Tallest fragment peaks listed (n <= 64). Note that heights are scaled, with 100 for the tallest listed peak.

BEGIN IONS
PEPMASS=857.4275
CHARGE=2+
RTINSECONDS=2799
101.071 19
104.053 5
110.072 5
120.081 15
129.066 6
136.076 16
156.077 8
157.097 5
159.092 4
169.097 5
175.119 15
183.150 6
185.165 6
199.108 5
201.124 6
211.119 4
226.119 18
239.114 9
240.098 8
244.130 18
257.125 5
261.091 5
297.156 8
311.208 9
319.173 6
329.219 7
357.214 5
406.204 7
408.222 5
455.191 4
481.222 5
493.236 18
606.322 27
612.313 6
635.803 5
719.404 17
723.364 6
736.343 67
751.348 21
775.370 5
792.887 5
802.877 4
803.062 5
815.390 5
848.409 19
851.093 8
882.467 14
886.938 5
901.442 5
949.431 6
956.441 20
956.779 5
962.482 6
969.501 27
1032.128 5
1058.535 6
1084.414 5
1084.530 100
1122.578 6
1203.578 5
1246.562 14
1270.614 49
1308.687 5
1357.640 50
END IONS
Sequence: VGSLSWN[Deamidated]SYILSSGSR
Match probability: 0.99
Elemental formula: C75H116N20O26 | Precursor error: +2.0 ppm | Share of listed intensity explained: 53% | Source protein: Cell division cycle protein 20 homolog (CDC20, Q12834) | Position in protein: 271-286 | Protein's organism: Homo sapiens
Matched peaks: 175.119 is y1+, 319.173 is y3+, 406.204 is y4+, 493.236 is y5+, 606.322 is y6+, 719.404 is y7+, 882.467 is y8+, 969.501 is y9+, 1084.530 is y10+, 1270.614 is y11+, 635.803 is y11++, 1357.640 is y12+, 157.097 is b2+, 244.130 is b3+, 357.214 is b4+, 226.119 is b3-H2O+, 612.313 is b6-H2O+, 329.219 is a4+, 201.124 is internal-SL, 136.076 is imm. Y, 159.092 is imm. W

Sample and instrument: The sample analysed here came from Homo sapiens. Experimental condition: strain: U2OS; material: cells; method: Q Exactive HF; fraction: F5. The protease used was trypsin. Tandem mass spectra were obtained by HCD.